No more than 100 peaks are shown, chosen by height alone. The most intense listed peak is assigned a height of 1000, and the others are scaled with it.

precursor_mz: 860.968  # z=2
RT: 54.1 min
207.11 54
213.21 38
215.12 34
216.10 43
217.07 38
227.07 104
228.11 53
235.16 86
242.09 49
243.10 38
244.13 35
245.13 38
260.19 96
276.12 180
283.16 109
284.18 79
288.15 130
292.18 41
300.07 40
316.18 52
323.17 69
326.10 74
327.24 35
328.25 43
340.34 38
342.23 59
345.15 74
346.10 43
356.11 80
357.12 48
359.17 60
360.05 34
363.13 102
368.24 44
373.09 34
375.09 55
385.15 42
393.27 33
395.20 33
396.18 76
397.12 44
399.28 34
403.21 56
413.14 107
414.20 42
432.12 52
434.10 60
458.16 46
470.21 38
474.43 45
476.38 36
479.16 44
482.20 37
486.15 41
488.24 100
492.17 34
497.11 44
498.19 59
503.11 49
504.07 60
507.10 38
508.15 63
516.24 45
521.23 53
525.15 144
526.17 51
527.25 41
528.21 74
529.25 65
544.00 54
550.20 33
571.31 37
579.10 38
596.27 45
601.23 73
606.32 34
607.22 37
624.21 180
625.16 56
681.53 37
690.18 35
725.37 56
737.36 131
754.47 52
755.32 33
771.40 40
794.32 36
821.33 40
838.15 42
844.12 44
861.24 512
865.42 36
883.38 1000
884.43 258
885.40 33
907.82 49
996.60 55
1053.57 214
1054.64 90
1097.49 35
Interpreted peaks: y2 260.19; y3 359.17; y4 488.24; y8 883.38; y9 996.60; y10 1053.57; b4 434.10; b5 521.23; b7 725.37; y2-H2O 242.09; y3-NH3 342.23; y4-H2O 470.21; y8-H2O 865.42; b3-H2O 288.15; b5-H2O 503.11; b5-NH3 504.07; b8-NH3 821.33; y8 13C 884.43; y10 13C 1054.64
Top hit: ASFQSFGIPGQLEVIK
ID confidence: 0.99
Runners-up: none in contention
Formula: C80H125N19O23; Monoisotopic mass: 1719.9196 Da; Matched intensity: 34%; Stretches of unproven order: A1-Q4, P9-L12, I15-K16

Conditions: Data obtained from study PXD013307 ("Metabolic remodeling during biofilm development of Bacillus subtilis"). The origin of the sample is Bacillus subtilis subsp. subtilis NCIB 3610 = ATCC 6051 = DSM 10. The sample: strain: NCIB 3610; material: pellicle biofilm cells; time: 32 h. Cleavage enzyme: trypsin. Spectra were acquired by HCD fragmentation. Fragments were measured at unit resolution, so match them within 0.5 m/z.